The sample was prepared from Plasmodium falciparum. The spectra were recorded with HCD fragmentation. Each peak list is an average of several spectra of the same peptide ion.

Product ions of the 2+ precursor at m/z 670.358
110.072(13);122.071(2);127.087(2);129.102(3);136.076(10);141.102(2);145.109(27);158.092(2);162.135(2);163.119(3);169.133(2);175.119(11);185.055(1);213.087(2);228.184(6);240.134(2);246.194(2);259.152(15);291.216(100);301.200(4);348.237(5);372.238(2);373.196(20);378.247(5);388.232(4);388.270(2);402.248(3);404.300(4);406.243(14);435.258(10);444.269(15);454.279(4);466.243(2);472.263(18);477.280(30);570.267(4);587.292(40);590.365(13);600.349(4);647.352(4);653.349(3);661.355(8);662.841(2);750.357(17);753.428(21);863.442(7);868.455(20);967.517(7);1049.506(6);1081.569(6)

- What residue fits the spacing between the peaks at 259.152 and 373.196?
  Gap: 114.044 | Match: asparagine (N) | Residue mass: 114.043

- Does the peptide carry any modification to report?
  Yes, it carries an iTRAQ 4-plex tag on the N-terminus and an iTRAQ 4-plex tag on K9.

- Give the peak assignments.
  136.076	immonium Y
145.109	intact tag
259.152	b1
291.216	y1
373.196	b2
388.232	y2-H2O
406.243	y2
444.269	a3
472.263	b3
477.280	y3
570.267	b4-NH3
587.292	b4
590.365	y4
661.355	p-H2O++
750.357	b5
753.428	y5
863.442	b6
868.455	y6
967.517	y7
1049.506	b8
1081.569	y8

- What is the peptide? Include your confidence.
  (+144.10)-NNVDYIADK(+144.10) (prob. 99%)

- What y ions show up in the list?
  y1, y2, y3, y4, y5, y6, y7 and y8.

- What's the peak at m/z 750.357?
  The annotation at m/z 750.357 is b5, which stands for the first 5 residues (NNVDY), charge 1+.

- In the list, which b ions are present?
  b1, b2, b3, b4, b5, b6 and b8.